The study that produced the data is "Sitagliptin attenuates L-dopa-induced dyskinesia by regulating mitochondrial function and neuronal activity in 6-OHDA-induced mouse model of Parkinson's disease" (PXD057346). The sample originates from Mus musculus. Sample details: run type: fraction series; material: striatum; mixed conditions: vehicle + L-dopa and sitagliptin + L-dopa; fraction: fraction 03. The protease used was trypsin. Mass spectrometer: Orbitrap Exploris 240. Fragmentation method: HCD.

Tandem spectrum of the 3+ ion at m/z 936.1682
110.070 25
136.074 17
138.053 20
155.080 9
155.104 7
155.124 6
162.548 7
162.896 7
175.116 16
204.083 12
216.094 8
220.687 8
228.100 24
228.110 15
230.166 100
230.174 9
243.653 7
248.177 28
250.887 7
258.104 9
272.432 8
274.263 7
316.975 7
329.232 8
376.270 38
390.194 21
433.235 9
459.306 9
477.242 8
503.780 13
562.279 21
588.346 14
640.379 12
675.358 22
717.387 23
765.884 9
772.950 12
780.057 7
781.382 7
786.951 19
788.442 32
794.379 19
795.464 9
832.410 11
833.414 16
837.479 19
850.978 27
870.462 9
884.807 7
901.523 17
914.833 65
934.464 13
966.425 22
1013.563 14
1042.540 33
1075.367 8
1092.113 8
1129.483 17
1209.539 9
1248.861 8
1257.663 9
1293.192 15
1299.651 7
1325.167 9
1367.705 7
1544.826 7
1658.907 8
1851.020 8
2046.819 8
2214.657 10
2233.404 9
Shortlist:
* (+229.16)-C(+57.02)ATILLQGK(+229.16)EQPLDEEM(+15.99)K(+229.16) | 99%
PTMs: a TMT 6/10/11-plex tag on the N-terminus, carbamidomethylation on C1, a TMT 6/10/11-plex tag on K9, oxidation on M17 and a TMT 6/10/11-plex tag on K18 | Formula: C113[13C]12H211N26[15N]3O38S2 | Matched intensity: 46% | Protein match: Sodium/potassium-transporting ATPase subunit alpha-3 (Atp1a3, Q6PIC6) | Position in protein: 508-525 | Taxon: Mus musculus
Annotated peaks: whole tag at 230.166 | y1 at 376.270 | b1 at 390.194 | a2 at 433.235 | y2-CH4SO at 459.306 | b3 at 562.279 | y3-CH4SO at 588.346 | b4 at 675.358 | y4-CH4SO at 717.387 | y4 at 781.382 | b10^2 at 786.951 | b5 at 788.442 | y5-CH4SO at 832.410 | b11^2 at 850.978 | b6 at 901.523 | precursor-CH4SO^3 at 914.833 | b14^2 at 1013.563 | y7-CH4SO at 1042.540 | y9-CH4SO at 1299.651